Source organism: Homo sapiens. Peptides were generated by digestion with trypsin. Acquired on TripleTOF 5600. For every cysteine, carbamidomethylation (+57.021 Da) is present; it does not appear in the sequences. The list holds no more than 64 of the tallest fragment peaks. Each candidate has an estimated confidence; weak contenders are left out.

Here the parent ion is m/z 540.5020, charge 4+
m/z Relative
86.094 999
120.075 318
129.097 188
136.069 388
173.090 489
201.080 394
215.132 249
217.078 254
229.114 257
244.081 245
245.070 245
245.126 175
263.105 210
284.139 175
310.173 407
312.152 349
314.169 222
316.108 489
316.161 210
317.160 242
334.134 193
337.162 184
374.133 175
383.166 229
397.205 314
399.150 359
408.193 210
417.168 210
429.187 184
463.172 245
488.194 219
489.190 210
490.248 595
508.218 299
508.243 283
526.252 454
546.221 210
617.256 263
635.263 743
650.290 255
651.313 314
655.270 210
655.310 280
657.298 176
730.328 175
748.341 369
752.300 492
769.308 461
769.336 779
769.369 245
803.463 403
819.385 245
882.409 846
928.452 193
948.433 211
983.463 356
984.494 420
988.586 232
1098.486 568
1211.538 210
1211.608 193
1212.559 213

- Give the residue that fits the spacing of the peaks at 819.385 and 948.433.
  Between the peaks lies a gap of 129.048, matching glutamate (E), for which the residue mass is 129.043.

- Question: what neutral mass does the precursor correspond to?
  Neutral mass: 2157.979 Da; formula: (m/z − 1.00728) × 4.

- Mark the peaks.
  310.173 y2, 397.205 y3, 526.252 y4, 769.336 y6, 882.409 y7, 983.463 y8, 1098.486 y9, 173.090 b2, 635.263 b6, 748.341 b7, 819.385 b8, 948.433 b9, 508.243 y4-18, 752.300 y6-17, 417.168 b4-18, 546.221 b5-18, 617.256 b6-18, 730.328 b7-18, 314.169 internal EAI, 86.094 immonium L/I

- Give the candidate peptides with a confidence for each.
  TAFDEAIAELDTLNEESYK, confident

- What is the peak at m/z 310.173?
  That's y2 at m/z 310.173, in other words the last 2 residues (YK), charge 1+.

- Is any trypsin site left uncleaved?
  Zero.